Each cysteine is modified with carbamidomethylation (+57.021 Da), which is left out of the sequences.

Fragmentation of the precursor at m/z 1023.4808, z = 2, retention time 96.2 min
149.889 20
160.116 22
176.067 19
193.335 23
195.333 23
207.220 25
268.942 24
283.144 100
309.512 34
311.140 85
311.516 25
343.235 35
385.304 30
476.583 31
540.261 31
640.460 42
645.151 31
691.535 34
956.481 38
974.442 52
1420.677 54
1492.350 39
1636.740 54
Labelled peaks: a2 at 283.144, b2 at 311.140, y8 at 974.442, y12 at 1420.677, y14 at 1636.740
Best candidate: YFVSEGFELFCAQSFSK, probable, 90%
Chemical formula: C96H132N20O28S | Error: +11.2 ppm | Share of listed intensity explained: 40% | Cleavages seen: 4 of 16 | Protein match: Aspartate aminotransferase, cytoplasmic (Got1, P05201) | Protein positions: 243-259 | Protein's organism: Mus musculus | Precursor neutral mass: 2044.947 Da

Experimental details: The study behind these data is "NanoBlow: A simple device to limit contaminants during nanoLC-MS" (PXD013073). This sample is of Mus musculus origin. The sample: material: brain tryptic digest; dose: 100 ng peptide injected. Digest: trypsin. MS instrument: Q Exactive | fragmentation: HCD.